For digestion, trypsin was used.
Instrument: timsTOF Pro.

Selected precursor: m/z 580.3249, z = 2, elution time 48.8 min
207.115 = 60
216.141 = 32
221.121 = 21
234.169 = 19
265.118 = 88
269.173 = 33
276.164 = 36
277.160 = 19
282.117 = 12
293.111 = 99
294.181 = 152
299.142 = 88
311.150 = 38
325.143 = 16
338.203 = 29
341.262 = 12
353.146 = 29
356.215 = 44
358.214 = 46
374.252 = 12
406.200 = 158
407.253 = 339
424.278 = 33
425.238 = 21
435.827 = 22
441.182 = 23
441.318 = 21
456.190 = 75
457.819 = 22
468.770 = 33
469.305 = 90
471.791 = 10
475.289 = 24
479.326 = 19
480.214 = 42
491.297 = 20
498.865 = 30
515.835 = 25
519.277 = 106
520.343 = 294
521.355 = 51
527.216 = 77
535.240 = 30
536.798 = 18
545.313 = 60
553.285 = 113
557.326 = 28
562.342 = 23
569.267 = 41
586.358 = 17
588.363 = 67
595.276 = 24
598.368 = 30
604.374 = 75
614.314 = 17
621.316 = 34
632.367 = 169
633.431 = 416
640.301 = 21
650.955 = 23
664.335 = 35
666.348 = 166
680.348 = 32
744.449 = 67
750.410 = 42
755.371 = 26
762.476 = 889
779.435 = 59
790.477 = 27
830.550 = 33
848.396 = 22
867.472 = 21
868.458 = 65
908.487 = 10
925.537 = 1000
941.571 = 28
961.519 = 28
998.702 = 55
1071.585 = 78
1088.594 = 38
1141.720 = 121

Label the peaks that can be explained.
207.12 [a2]; 265.12 [internal YE-CO]; 277.16 [y2-NH3]; 293.11 [internal YE]; 294.18 [y2]; 356.22 [internal EIL]; 406.20 [internal YEI]; 469.31 [internal EILL]; 519.28 [internal YEIL]; 520.34 [y4]; 527.22 [b4]; 633.43 [y5]; 640.30 [b5]; 762.48 [y6]; 925.54 [y7]; 1071.59 [y8-NH3]; 1088.59 [y8]

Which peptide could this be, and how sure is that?
AYYEILLFK, confident

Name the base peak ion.
At m/z 925.537: y7, corresponding to the last 7 residues (YEILLFK), charge 1+.

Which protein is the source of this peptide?
Protein BatD (BKM63_04760, A0A1J7CPL1), residues 499 to 507 (other genes whose proteins hold it: 1).

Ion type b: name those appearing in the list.
b4 and b5.